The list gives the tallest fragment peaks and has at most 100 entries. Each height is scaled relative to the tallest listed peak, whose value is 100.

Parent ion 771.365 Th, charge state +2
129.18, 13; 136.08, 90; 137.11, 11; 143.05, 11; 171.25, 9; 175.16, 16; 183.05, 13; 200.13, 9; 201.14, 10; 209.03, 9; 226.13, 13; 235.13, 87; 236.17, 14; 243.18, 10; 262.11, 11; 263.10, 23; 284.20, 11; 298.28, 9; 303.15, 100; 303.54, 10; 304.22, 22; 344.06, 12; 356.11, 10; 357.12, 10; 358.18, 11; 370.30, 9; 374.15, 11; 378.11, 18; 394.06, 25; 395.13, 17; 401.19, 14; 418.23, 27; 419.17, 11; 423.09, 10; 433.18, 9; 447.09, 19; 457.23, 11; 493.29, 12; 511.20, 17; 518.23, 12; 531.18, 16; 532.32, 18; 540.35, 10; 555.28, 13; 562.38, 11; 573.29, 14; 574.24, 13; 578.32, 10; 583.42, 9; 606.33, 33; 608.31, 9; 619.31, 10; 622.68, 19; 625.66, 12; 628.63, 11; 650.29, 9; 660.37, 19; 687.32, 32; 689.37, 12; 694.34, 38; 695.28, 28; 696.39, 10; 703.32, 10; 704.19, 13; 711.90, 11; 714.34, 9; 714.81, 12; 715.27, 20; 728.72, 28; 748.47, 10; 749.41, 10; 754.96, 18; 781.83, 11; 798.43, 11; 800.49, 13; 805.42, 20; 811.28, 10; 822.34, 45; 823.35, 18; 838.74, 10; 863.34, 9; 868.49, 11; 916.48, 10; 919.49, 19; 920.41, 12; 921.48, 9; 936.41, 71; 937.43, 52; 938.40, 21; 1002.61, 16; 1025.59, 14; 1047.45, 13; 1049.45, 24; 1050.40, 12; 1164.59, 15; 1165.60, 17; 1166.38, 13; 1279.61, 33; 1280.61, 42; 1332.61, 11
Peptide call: VYDDINQYLDQR
How sure: secure
PTMs: none; Chemical formula: C67H100N18O24; Bonds covered: 10 of 11; Organism: Trichodesmium erythraeum; Neutral mass: 1540.715 Da
Annotation: y2 (303.15), imm Y (136.08), a2 (235.13), y7 (936.41), y7 iso1 (937.43), y6 (822.34), y5 (694.34), b5 (606.33), y10 (1279.61), y3 (418.23), y8 (1049.45), b2 (263.10), y6 iso1 (823.35), b3 (378.11), y4 (531.18), y1 (175.16), y9 (1164.59), y3-17 (401.19), y8 iso1 (1050.40), b4 (493.29), a5 (578.32), b6-17 (703.32)

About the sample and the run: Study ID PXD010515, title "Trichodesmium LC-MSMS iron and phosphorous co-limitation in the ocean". Organism(s): Trichodesmium erythraeum IMS101. The sample: strain: IMS101. enzyme=trypsin. What were the spectra measured on? Orbitrap Fusion. Fragments were measured at unit resolution, so match them within 0.5 m/z.